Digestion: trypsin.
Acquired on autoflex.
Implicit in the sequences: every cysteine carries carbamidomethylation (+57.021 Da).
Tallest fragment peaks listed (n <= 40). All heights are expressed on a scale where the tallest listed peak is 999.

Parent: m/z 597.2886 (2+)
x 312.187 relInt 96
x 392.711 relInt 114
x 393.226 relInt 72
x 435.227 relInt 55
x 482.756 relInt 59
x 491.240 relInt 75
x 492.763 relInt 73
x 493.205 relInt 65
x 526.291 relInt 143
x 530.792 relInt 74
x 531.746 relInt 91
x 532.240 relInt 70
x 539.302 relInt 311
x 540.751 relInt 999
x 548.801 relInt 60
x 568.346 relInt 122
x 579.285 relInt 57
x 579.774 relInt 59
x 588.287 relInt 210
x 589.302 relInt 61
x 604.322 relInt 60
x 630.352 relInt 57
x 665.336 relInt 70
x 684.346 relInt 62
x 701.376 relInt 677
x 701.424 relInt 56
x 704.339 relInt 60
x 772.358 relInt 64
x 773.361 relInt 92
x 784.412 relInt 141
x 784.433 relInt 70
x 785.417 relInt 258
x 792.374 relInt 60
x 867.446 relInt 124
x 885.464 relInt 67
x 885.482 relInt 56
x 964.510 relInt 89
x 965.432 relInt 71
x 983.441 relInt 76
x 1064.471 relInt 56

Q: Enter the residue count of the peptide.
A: The peptide has 10 residues.

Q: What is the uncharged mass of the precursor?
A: First m/z − 1.00728, then × 2: 1192.563 Da.

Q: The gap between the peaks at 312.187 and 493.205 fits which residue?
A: The spacing comes out at 181.018. That corresponds to threonine (T) with phosphorylation, residue mass 181.014.

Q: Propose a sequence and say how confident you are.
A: LPTT[Phospho]PISEQK
Chance of being right: 99%

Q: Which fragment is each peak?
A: b3 at 312.187, y7-H3PO4 2+ at 392.711, y4 at 491.240, b4 at 493.205, y9-H2O 2+ at 531.746, y9-NH3 2+ at 532.240, y9 2+ at 540.751, precursor-H2O 2+ at 588.287, y5 at 604.322, y6-NH3 at 684.346, y6 at 701.376, b7-H2O at 772.358, y7-H3PO4 at 784.412, y8-H3PO4 at 885.464, y8-H2O at 965.432, y8 at 983.441